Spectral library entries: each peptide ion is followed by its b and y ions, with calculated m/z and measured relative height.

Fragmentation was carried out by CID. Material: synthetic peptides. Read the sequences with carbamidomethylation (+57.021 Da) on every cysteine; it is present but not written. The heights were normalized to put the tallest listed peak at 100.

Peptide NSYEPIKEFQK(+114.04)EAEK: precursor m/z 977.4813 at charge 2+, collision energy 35
276.155	1	y2
347.193	15	y3
365.146	15	b3
476.235	14	y4
494.188	14	b4
591.241	2	b5
625.822	10	y9(2+)
682.364	4	y10(2+)
704.325	5	b6
718.373	19	y5
730.891	100	y11(2+)
739.867	1	b11(2+)
795.412	8	y12(2+)
804.389	3	b12(2+)
832.420	2	b7
839.907	4	b13(2+)
846.432	11	y6
876.944	18	y13(2+)
904.429	19	b14(2+)
920.460	28	y14(2+)
961.463	9	b8
993.500	22	y7
1108.531	9	b9
1122.543	39	y8
1236.589	12	b10
1250.638	25	y9
1363.722	5	y10
1460.774	67	y11
1478.727	8	b11
1589.817	6	y12
1607.770	11	b12
1678.807	7	b13
1807.850	2	b14

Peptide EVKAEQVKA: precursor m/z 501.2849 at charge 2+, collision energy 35
218.150	17	y2
229.118	8	b2
317.218	8	y3
323.182	2	y6(2+)
343.179	11	b6(2+)
357.213	2	b3
387.229	24	y7(2+)
392.714	5	b7(2+)
428.250	10	b4
436.764	100	y8(2+)
445.277	8	y4
456.761	30	b8(2+)
557.293	15	b5
574.320	12	y5
645.357	19	y6
685.352	3	b6
773.452	15	y7
784.420	18	b7
912.515	1	b8

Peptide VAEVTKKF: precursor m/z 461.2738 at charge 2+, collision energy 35
166.086	20	y1
171.113	46	b2
294.181	21	y2
300.155	33	b3
311.700	5	y5(2+)
376.221	70	y6(2+)
378.734	15	b7(2+)
399.224	12	b4
411.740	100	y7(2+)
422.276	12	y3
500.271	7	b5
523.324	43	y4
622.392	50	y5
628.366	7	b6
751.435	75	y6
756.461	31	b7
822.472	16	y7

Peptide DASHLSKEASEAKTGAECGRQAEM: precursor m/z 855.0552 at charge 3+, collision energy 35
411.162	17	b4
470.230	5	b9(2+)
478.197	3	y4
513.746	2	b10(2+)
524.246	33	b5
526.218	2	y9(2+)
578.267	3	b11(2+)
605.253	12	y11(2+)
611.278	17	b6
613.786	9	b12(2+)
634.298	7	y5
669.300	22	y12(2+)
677.833	34	b13(2+)
691.319	24	y6
704.819	59	y13(2+)
728.357	43	b14(2+)
739.373	29	b7
756.868	17	b15(2+)
769.340	12	y14(2+)
792.387	14	b16(2+)
812.856	19	y15(2+)
848.375	3	y16(2+)
868.416	7	b8
912.896	28	y17(2+)
936.923	7	b18(2+)
939.453	16	b9
965.434	7	b19(2+)
976.944	28	y18(2+)
980.392	33	y8
1020.460	100	y19(2+)
1026.485	7	b10
1043.484	16	b20(2+)
1051.430	22	y9
1077.002	62	y20(2+)
1108.451	79	y10
1143.032	21	b22(2+)
1145.531	16	y21(2+)
1155.528	33	b11
1189.047	3	y22(2+)
1207.554	10	b23(2+)
1209.499	91	y11
1226.565	26	b12
1337.594	9	y12
1354.660	10	b13
1408.631	5	y13

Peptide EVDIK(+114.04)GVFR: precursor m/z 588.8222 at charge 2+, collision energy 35
175.119	5	y1
229.118	5	b2
322.187	40	y2
344.145	7	b3
360.711	6	y5(2+)
417.253	20	y6(2+)
421.256	5	y3
457.229	8	b4
474.767	46	y7(2+)
478.277	100	y4
524.301	9	y8(2+)
699.367	14	b5
720.415	54	y5
756.389	3	b6
833.499	10	y6
855.457	9	b7
948.526	26	y7
1002.525	5	b8

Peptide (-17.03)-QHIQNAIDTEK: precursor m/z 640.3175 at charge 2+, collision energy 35
249.098	80	b2
276.155	4	y2
362.182	52	b3
377.203	29	y3
490.241	44	b4
492.230	61	y4
516.272	3	y9(2+)
567.265	1	b10(2+)
584.801	1	y10(2+)
604.284	36	b5
605.314	46	y5
675.321	58	b6
676.351	62	y6
788.405	37	b7
790.394	100	y7
903.432	35	b8
918.453	73	y8
1004.480	5	b9
1031.537	49	y9
1133.522	11	b10

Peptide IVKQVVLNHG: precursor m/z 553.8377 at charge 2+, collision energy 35
213.098	13	y2
270.150	1	y5(2+)
327.141	14	y3
341.255	5	b3
383.714	1	y7(2+)
390.771	1	b7(2+)
440.225	31	y4
447.761	100	y8(2+)
469.313	23	b4
497.296	23	y9(2+)
516.322	27	b9(2+)
539.294	33	y5
568.382	14	b5
638.362	37	y6
667.450	23	b6
766.421	46	y7
780.534	14	b7
894.516	39	y8

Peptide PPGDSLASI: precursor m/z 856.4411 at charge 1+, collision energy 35
252.134	3	b3
367.161	100	b4
403.255	1	y4
454.193	26	b5
567.277	29	b6
638.314	88	b7
662.336	3	y7
725.346	61	b8
759.388	51	y8

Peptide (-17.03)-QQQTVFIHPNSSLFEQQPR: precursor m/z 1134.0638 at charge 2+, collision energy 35
368.156	2	b3
469.204	5	b4
528.289	5	y4
568.273	15	b5
651.826	2	y11(2+)
657.331	3	y5
715.341	19	b6
720.355	5	y12(2+)
776.897	1	y13(2+)
804.400	5	y6
805.902	1	b14(2+)
828.425	5	b7
850.431	7	y14(2+)
899.965	2	y15(2+)
917.484	3	y7
950.489	3	y16(2+)
965.484	28	b8
1004.516	4	y8
1091.548	6	y9
1176.580	2	b10
1205.591	7	y10
1263.612	1	b11
1302.644	100	y11
1439.703	67	y12
1463.728	2	b13
1552.787	12	y13
1610.796	2	b14
1699.855	14	y14
1739.839	4	b15
1867.897	2	b16
1995.956	3	b17

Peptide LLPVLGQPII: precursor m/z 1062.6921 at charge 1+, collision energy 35
342.239	4	y3
423.297	7	b4
470.297	3	y4
527.319	2	y5
536.381	14	b5
593.402	7	b6
640.403	9	y6
721.461	100	b7
818.513	9	b8
836.524	90	y8
931.598	36	b9

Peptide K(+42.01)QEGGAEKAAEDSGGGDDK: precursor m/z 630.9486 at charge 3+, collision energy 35
262.140	12	y2
299.171	18	b2
428.214	12	b3
434.188	2	y4
435.719	2	b8(2+)
471.238	8	b9(2+)
475.689	1	y10(2+)
485.235	3	b4
491.210	4	y5
506.757	8	b10(2+)
511.207	2	y11(2+)
542.257	1	b5
548.231	9	y6
571.278	8	b11(2+)
575.255	6	y12(2+)
613.294	12	b6
635.263	3	y7
672.307	6	b13(2+)
675.294	2	y14(2+)
700.818	2	b14(2+)
703.805	6	y15(2+)
732.316	37	y16(2+)
742.337	8	b7
750.290	20	y8
796.837	100	y17(2+)
815.353	24	b17(2+)
860.866	14	y18(2+)
870.432	5	b8
872.866	6	b18(2+)
879.333	19	y9
941.469	3	b9
950.370	14	y10
1012.506	4	b10
1021.407	9	y11
1149.502	1	y12

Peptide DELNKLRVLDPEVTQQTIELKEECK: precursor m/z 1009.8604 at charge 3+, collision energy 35
307.143	3	y2
436.186	2	y3
484.780	3	b8(2+)
541.322	1	b9(2+)
565.229	7	y4
598.835	12	b10(2+)
600.299	2	b5
639.324	2	y10(2+)
647.362	1	b11(2+)
693.324	8	y5
703.353	2	y11(2+)
711.883	3	b12(2+)
713.383	2	b6
753.877	7	y12(2+)
761.417	8	b13(2+)
803.411	8	y13(2+)
806.408	12	y6
811.941	2	b14(2+)
867.933	3	y14(2+)
869.484	4	b7
875.970	6	b15(2+)
916.459	100	y15(2+)
935.450	17	y7
940.000	8	b16(2+)
968.552	5	b8
973.972	8	y16(2+)
990.523	3	b17(2+)
1030.514	2	y17(2+)
1047.066	3	b18(2+)
1048.534	13	y8
1081.636	15	b9
1111.587	7	b19(2+)
1149.582	20	y9
1158.099	3	y19(2+)
1168.129	6	b20(2+)
1196.663	87	b10
1214.641	3	y20(2+)
1232.176	6	b21(2+)
1277.641	10	y10
1278.689	8	y21(2+)
1296.698	6	b22(2+)
1335.710	2	y22(2+)
1361.219	22	b23(2+)
1405.699	4	y11
1422.759	5	b12
1441.234	3	b24(2+)
1506.747	9	y12
1521.827	5	b13
1605.815	3	y13
1622.875	2	b14
1750.933	1	b15
1831.911	4	y15

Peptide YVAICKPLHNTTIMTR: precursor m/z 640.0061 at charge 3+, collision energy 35
263.139	14	b2
334.176	13	b3
407.207	2	y3
447.260	5	b4
487.248	7	y8(2+)
520.291	4	y4
541.794	3	b9(2+)
592.316	16	y10(2+)
598.816	8	b10(2+)
607.291	4	b5
621.339	22	y5
656.364	20	y11(2+)
699.864	2	b12(2+)
722.387	6	y6
735.386	2	b6
736.379	81	y12(2+)
756.406	2	b13(2+)
792.921	33	y13(2+)
821.926	2	b14(2+)
828.440	100	y14(2+)
832.439	1	b7
836.429	13	y7
877.974	5	y15(2+)
945.523	2	b8
973.488	3	y8
1183.625	11	y10

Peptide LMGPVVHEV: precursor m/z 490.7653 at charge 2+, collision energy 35
245.132	17	b2
302.153	6	b3
340.192	2	y6(2+)
367.705	25	b7(2+)
368.703	15	y7(2+)
384.188	6	y3
432.226	100	b8(2+)
434.223	23	y8(2+)
483.256	3	y4
597.343	3	b6
679.377	9	y6
734.402	3	b7
736.399	88	y7
863.444	11	b8
867.439	6	y8